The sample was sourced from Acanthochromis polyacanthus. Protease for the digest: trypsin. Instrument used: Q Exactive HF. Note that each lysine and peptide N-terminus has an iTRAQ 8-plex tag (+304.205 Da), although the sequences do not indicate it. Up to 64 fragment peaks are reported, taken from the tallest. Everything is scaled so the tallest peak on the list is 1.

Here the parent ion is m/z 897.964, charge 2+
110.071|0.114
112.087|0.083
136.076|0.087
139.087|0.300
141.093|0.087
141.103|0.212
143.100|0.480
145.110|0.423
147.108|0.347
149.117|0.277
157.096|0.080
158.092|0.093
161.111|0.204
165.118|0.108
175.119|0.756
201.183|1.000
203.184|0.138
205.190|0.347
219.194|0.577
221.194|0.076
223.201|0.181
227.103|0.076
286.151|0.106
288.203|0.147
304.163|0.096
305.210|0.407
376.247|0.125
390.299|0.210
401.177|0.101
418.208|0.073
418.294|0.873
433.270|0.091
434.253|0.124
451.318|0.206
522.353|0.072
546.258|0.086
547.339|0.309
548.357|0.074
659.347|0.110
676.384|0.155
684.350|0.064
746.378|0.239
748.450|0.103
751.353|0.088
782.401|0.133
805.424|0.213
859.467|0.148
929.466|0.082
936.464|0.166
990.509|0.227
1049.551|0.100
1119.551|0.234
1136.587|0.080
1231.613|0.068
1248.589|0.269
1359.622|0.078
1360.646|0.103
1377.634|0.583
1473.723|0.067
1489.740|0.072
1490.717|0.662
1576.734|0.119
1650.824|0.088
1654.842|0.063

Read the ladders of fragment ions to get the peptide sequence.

In neutral form, the 2+ precursor at m/z 897.964 has a mass of 1793.913 Da.

Series: y; read from: C-terminus; start: water plus a proton (19.018):
y1 175.119: +156.101 = R
y2 304.163: +129.044 = E
y3 418.208: +114.045 = N
y4 546.258: +128.050 = Q
y5 659.347: +113.089 = L/I
y6 746.378: +87.031 = S
y7 859.467: +113.089 = L/I
y8 990.509: +131.042 = M
y9 1119.551: +129.042 = E
y10 1248.589: +129.038 = E
y11 1377.634: +129.045 = E
End of the y ladder to MH+: 417.29 = L/I with the terminal +304.21

Starting from a proton (1.007), the b series reads from the N-terminus:
b1 418.294: +417.287 = L/I with the terminal +304.21
b2 547.339: +129.045 = E
b3 676.384: +129.045 = E
b4 805.424: +129.040 = E
b5 936.464: +131.040 = M
b6 1049.551: +113.087 = L/I
b7 1136.587: +87.036 = S

This spectrum was matched to IEEEMLSLQNER, which has a computed mass of 1793.914 Da. The mass differences alone cannot distinguish L from I.

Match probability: 0.99
Ions assigned: {"112.087": "imm R-NH3", "158.092": "y1-NH3", "175.119": "y1", "286.151": "y2-H2O", "304.163": "y2", "390.299": "a1", "401.177": "y3-NH3", "418.208": "y3", "418.294": "b1", "546.258": "y4", "547.339": "b2", "659.347": "y5", "676.384": "b3", "746.378": "y6", "805.424": "b4", "859.467": "y7", "936.464": "b5", "990.509": "y8", "1049.551": "b6", "1119.551": "y9", "1136.587": "b7", "1248.589": "y10", "1359.622": "y11-H2O", "1377.634": "y11"}